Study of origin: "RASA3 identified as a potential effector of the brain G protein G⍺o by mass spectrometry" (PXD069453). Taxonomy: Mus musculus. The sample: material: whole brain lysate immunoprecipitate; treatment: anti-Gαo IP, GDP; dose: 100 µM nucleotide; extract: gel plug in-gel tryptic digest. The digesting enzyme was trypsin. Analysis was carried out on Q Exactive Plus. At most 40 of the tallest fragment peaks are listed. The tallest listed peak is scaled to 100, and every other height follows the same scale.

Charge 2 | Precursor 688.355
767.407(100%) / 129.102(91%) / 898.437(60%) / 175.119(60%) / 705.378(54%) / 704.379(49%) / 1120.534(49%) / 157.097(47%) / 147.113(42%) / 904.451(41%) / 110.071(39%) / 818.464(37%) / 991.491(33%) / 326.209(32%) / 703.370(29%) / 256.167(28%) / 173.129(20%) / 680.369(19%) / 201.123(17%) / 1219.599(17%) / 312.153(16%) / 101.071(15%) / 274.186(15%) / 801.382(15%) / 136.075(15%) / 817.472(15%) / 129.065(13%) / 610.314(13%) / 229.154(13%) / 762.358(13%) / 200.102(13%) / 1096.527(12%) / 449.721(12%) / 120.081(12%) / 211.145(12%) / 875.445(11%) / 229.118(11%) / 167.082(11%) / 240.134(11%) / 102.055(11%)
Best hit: GVVESHSSFGTLR
How sure: good, 90%
Alternatives: -
Modified residues: none; Formula: C59H94N18O20; Calculated monoisotopic mass: 1374.6892 Da; Matched intensity: 52%; Backbone bonds with an ion: 7 of 12; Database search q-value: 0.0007; Source protein: Gasdermin-E (Gsdme, Q9Z2D3); Taxon: Mus musculus; Precursor neutral mass: 1374.695 Da; Order not shown by the fragments: G1-V2, S8-L12
Peak labels: E immonium = 102.055; H immonium = 110.071; F immonium = 120.081; a2 = 129.102; b2 = 157.097; y1 = 175.119; int VE-CO = 201.123; int VE = 229.118; b3 = 256.167; y11^2 = 610.314; y6 = 680.369; y7 = 767.407; y8 = 904.451; y9 = 991.491; y10 = 1120.534; y11 = 1219.599